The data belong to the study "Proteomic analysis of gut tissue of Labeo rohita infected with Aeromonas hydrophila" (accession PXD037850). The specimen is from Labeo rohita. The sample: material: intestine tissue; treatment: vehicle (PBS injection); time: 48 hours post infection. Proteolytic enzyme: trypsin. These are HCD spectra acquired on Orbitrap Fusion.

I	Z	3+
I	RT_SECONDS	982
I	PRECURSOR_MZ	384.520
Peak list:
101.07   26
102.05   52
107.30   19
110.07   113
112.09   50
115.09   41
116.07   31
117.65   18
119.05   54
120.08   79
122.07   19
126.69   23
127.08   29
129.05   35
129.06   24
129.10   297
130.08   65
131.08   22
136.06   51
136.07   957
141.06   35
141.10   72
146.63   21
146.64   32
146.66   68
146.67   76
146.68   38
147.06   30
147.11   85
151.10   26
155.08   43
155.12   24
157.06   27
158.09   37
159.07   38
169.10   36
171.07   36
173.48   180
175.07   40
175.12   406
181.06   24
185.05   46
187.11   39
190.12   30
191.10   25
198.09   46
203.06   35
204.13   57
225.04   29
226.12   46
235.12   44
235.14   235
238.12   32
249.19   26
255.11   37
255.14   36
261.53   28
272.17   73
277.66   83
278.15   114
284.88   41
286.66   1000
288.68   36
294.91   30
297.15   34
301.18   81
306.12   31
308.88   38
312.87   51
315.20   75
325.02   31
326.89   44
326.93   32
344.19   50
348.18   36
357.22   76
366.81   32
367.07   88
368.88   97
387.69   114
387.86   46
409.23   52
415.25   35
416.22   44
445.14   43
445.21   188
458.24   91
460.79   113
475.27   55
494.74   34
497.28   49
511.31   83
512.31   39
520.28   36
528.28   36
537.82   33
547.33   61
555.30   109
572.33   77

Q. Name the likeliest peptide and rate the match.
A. YVDSDPSGRR
Probability: 0.99

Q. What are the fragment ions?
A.
112.09,immonium R-NH3
136.07,immonium Y
158.09,y_1-NH3+
175.07,internal-DS-CO
175.12,y_1+
185.05,internal-DS-H2O
203.06,internal-DS
235.14,a_2+
277.66,y_5-H2O++
278.15,y_5-NH3++
286.66,y_5++
387.69,y_7++
445.21,y_8++
458.24,y_4-NH3+
475.27,y_4+
494.74,y_9++
555.30,y_5-NH3+
572.33,y_5+

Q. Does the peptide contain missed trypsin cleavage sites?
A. Cleavage was missed after R9, for a total of 1.

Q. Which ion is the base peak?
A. The peak at m/z 286.66 is assigned to y_5++, which represents the last 5 residues (PSGRR), charge 2+.